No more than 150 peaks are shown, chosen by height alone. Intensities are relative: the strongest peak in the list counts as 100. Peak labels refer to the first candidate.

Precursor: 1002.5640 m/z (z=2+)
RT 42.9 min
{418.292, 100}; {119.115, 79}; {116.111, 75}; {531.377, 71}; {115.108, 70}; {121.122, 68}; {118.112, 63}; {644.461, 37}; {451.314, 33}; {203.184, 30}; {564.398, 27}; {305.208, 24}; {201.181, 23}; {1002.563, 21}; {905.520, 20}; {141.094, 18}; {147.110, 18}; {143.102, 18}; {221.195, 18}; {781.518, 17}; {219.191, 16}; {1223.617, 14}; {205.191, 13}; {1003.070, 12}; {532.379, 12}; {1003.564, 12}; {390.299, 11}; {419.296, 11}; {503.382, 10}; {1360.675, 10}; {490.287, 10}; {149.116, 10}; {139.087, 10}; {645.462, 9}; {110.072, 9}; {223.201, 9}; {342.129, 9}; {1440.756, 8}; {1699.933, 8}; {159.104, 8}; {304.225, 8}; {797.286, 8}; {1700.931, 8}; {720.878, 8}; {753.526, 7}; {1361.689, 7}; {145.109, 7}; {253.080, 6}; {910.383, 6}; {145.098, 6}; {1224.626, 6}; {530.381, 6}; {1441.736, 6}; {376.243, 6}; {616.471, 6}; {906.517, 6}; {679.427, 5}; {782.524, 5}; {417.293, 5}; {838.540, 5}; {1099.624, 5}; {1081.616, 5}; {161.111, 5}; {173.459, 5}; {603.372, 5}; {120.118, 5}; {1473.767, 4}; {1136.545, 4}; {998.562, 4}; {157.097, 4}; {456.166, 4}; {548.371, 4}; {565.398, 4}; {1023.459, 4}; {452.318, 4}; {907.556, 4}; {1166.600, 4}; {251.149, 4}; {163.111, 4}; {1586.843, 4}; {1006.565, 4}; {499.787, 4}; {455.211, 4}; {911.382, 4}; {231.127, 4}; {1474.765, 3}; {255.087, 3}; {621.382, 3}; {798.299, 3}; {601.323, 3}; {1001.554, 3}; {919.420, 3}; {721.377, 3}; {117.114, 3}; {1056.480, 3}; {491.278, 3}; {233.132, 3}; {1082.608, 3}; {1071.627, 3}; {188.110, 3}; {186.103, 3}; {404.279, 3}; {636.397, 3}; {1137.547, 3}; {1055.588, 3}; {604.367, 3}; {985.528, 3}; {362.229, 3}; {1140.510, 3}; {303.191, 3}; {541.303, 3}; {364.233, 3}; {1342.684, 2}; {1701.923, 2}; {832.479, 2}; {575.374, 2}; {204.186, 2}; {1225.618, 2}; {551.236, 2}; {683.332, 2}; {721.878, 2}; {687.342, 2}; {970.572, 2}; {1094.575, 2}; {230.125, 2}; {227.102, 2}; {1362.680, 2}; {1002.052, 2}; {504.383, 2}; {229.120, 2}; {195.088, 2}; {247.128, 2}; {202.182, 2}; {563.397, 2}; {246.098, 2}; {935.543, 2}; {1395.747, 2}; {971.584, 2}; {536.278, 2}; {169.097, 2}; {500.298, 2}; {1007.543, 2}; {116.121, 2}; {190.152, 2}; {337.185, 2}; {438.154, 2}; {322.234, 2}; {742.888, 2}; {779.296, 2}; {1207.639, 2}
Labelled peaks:
451.314	y1
564.398	y2
679.427	y3
905.520	y5
1006.565	y6
1166.600	y7
1223.617	y8
1360.675	y9
1473.767	y10
1586.843	y11
418.292	b1
531.377	b2
644.461	b3
781.518	b4
838.540	b5
998.562	b6
499.787	b6++
1099.624	b7
720.878	b10++
1081.616	b7-H2O
541.303	b7-H2O++
390.299	a1
503.382	a2
616.471	a3
753.526	a4
970.572	a6
1071.627	a7
1002.563	precursor++
195.088	int(HG)
227.102	int(PE)
251.149	int(IH)
342.129	int(PED)
364.233	int(IIH)
455.211	int(PEDI)
456.166	int(HGC(cam)T)
110.072	H immonium
305.208	intact tag
115.108	reporter ion
116.111	reporter ion
116.121	reporter ion
117.114	reporter ion
118.112	reporter ion
119.115	reporter ion
120.118	reporter ion
121.122	reporter ion
419.296	b1 isotope
452.318	y1 isotope
504.383	a2 isotope
532.379	b2 isotope
565.398	y2 isotope
645.462	b3 isotope
721.377	b10++ isotope
721.878	b10++ 2nd isotope
782.524	b4 isotope
906.517	y5 isotope
1003.070	precursor++ isotope
1003.564	precursor++ 2nd isotope
1224.626	y8 isotope
1361.689	y9 isotope
1474.765	y10 isotope
Candidates:
1) (itraq8)-LIIHGC(cam)TPEDIK(itraq8) [99%]
Modifications: an iTRAQ 8-plex tag on the N-terminus, carbamidomethylation on C6 and an iTRAQ 8-plex tag on K12; Elemental formula: C75[13C]14H150N22[15N]2O25S; Monoisotopic mass: 2003.1335 Da; Precursor mass error: -10.0 ppm; Cleavages seen: 10 of 11; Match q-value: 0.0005; Precursor neutral mass: 2003.113 Da

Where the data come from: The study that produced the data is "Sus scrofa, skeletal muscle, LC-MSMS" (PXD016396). The sample analysed here came from Sus scrofa domesticus. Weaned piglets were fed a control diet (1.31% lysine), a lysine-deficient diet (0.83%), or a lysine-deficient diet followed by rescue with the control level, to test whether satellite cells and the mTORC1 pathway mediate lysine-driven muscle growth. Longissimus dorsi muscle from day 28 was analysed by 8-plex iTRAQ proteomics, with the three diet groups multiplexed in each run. Digestion: trypsin. Acquisition: HCD on Orbitrap Fusion.